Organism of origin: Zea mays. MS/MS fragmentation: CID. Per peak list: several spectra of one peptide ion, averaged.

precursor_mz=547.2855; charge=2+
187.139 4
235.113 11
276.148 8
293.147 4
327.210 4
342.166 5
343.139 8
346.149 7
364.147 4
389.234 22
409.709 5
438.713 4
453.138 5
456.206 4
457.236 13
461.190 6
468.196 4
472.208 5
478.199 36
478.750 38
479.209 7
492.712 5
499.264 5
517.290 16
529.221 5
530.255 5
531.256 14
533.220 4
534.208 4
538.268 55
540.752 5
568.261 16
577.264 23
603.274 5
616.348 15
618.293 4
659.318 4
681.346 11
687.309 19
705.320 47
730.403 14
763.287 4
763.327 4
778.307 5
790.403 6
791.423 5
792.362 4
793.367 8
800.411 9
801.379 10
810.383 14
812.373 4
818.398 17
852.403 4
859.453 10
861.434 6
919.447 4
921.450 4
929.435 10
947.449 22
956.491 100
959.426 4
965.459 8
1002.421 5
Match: HPENVQLEK
Match probability: 0.99
Modified residues: none
Share of listed intensity explained: 73%
Order not shown by the fragments: none
Peak identities: [(956.491, "y8"), (538.268, "precursor-H2O 2+"), (705.320, "b6"), (478.750, "y8 2+"), (478.199, "b4"), (577.264, "b5"), (389.234, "y3"), (947.449, "b8"), (687.309, "b6-H2O"), (818.398, "b7"), (568.261, "int PENVQ"), (517.290, "y4"), (616.348, "y5"), (730.403, "y6"), (681.346, "int PENVQL"), (235.113, "b2"), (929.435, "b8-H2O"), (859.453, "y7"), (801.379, "b7-NH3"), (800.411, "b7-H2O"), (276.148, "y2"), (479.209, "b4 iso1"), (346.149, "b3-H2O"), (790.403, "a7"), (409.709, "b7 2+"), (499.264, "y4-H2O"), (364.147, "b3"), (919.447, "a8")]